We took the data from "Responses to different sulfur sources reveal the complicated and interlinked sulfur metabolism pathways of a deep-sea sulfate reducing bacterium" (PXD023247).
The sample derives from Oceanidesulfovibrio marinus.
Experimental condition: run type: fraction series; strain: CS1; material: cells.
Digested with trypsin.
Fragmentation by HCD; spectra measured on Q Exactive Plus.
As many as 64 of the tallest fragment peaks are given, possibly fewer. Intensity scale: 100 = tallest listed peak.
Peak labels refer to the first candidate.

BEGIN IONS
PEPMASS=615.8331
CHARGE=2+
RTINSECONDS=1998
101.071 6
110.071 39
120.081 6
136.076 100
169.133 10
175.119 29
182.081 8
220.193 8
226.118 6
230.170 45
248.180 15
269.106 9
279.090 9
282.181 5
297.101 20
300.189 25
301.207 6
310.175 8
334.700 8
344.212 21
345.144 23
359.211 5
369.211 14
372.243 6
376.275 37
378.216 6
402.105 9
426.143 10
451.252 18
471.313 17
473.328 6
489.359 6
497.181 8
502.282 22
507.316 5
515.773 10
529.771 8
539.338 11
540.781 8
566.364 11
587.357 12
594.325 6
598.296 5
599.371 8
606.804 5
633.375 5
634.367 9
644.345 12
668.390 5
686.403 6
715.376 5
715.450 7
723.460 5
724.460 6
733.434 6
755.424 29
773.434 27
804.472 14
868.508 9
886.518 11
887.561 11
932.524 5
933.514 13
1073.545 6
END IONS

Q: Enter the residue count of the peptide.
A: Number of residues: 9.

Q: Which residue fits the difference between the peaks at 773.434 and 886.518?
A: Between the peaks lies a gap of 113.084, matching leucine or isoleucine (L/I), for which the residue mass is 113.084.

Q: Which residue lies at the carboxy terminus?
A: Tyrosine (Y)

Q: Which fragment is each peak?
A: y1 = 182.08 | y2 = 345.14 | b1 = 301.21 | b2 = 372.24 | b3 = 471.31 | b4 = 599.37 | b5 = 686.40 | b6 = 773.43 | b7 = 886.52 | b5-H2O = 668.39 | b6-H2O = 755.42 | b7-H2O = 868.51 | immonium Q = 101.07 | immonium Y = 136.08 | intact tag = 230.17

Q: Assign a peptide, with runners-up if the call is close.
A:
1) (tmt)-AAVQSSIYY (0.99)

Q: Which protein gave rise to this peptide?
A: PPM-type phosphatase domain-containing protein (E8L03_11380, A0ABX6NHG9), residues 6 to 14.

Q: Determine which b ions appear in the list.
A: b1, b2, b3, b4, b5, b6 and b7.

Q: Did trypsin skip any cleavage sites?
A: None were missed.

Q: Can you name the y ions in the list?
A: y1 and y2.